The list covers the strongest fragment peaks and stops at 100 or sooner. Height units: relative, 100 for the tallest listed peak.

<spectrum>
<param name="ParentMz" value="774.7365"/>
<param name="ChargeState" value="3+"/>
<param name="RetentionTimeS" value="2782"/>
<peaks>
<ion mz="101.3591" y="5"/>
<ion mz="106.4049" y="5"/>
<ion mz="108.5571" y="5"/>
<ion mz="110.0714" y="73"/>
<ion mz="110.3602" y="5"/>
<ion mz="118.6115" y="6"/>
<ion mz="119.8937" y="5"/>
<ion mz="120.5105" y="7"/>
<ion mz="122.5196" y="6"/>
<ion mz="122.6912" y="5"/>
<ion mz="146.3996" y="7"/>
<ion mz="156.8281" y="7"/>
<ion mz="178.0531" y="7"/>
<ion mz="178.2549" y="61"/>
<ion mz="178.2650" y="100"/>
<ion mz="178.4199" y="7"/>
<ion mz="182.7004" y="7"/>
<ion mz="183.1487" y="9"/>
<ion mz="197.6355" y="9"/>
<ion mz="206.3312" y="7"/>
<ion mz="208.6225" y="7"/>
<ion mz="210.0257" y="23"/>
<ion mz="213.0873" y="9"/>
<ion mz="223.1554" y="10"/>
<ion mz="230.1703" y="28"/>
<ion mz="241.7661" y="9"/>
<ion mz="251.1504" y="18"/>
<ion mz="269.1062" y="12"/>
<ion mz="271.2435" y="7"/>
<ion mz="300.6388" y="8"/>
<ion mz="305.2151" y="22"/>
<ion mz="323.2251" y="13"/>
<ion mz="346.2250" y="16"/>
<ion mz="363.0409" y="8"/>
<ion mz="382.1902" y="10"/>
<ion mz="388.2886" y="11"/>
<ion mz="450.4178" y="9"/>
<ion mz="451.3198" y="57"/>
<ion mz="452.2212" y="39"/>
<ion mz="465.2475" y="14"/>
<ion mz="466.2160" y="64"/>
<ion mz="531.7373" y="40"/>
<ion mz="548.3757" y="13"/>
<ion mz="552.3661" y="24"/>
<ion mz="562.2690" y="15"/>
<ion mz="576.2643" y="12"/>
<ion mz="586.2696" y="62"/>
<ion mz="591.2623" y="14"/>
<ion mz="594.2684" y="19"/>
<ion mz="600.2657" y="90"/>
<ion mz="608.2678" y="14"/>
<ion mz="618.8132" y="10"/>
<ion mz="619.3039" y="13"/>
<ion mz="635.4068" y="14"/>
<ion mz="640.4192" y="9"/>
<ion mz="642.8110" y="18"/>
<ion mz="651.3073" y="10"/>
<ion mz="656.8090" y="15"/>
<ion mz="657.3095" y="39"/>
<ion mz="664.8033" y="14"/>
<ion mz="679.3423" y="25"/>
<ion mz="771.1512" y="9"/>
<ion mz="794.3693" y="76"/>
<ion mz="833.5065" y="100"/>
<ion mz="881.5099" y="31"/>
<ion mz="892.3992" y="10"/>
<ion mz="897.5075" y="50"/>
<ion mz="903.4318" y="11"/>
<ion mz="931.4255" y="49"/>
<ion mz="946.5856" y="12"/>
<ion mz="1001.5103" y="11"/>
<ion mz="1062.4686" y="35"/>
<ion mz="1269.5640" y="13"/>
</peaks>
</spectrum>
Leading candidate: [+304.2071]-C[+57.0215]VDDHMHLIPTM[+15.9949]TK[+304.2071] - 99%
Modifications: a TMTpro tag on the N-terminus, carbamidomethylation on C1, oxidation on M12 and a TMTpro tag on K14
Molecular formula: C87[13C]14H166N22[15N]4O29S3
Calculated monoisotopic mass: 2321.1827 Da
Cleavages seen: 10 of 13
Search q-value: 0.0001
From protein: Protein FAM136A (Fam136a, Q9CR98)
Position in protein: 114-127
Protein's organism: Mus musculus
Precursor neutral mass: 2321.188 Da
Stretches of unproven order: V2-D3, P10-M12
Labelled peaks: y1 = 451.3198, y2 = 552.3661, y5 = 897.5075, b1 = 465.2475, b3 = 679.3423, b4 = 794.3693, b5 = 931.4255, b5++ = 466.2160, b6 = 1062.4686, b6++ = 531.7373, b7++ = 600.2657, b8++ = 656.8090, y3-CH4SO = 635.4068, y5-CH4SO = 833.5065, y6-CH4SO = 946.5856, b7-H2O++ = 591.2623, a5 = 903.4318, internal MHL = 382.1902, Imm-H = 110.0714, whole tag = 305.2151

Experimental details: Source organism: Mus musculus. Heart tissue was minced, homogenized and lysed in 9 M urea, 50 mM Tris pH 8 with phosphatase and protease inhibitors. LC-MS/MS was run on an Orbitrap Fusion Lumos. Experimental condition: material: heart. Protease used: trypsin. Acquisition: HCD on Orbitrap Fusion Lumos.